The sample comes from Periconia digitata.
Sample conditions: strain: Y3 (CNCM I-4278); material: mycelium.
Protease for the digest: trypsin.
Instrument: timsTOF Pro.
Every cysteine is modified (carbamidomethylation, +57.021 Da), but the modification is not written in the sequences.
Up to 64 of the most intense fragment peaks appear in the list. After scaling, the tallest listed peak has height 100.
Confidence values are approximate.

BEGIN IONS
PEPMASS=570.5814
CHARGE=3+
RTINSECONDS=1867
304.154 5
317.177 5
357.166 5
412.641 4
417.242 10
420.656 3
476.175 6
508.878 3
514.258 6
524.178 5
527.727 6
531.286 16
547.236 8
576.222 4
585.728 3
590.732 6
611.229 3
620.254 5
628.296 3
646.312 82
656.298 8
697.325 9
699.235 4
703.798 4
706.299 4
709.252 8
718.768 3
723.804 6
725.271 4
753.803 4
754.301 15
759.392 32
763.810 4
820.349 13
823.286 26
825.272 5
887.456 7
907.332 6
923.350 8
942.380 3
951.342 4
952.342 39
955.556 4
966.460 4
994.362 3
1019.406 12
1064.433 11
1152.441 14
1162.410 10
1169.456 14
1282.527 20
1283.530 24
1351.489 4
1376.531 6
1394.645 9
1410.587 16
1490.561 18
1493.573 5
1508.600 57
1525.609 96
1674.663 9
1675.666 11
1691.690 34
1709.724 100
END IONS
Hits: {"ALDQLDNQLDNLER with an iron(III) ion in place of three protons (+52.911 Da) (unlocalised)": 0.90}
Protein: t-SNARE coiled-coil homology domain-containing protein (PDIGIT_LOCUS8961, A0A9W4UG63)
Position in protein: 73-86
Observed mass: 1708.722 Da
Fragment annotation:
1709.724,p
1525.609,y12
646.312,y5
1508.600,y12-NH3
759.392,y6
823.286,b7
1283.530,y10 13C
1282.527,y10
1410.587,y11
531.286,y4
754.301,y12-H2O++
1169.456,y9
1064.433,b9
1162.410,b10-NH3
417.242,y3
923.350,a8
887.456,y7
514.258,y4-NH3
951.342,b8
576.222,y9-H2O++
628.296,y5-H2O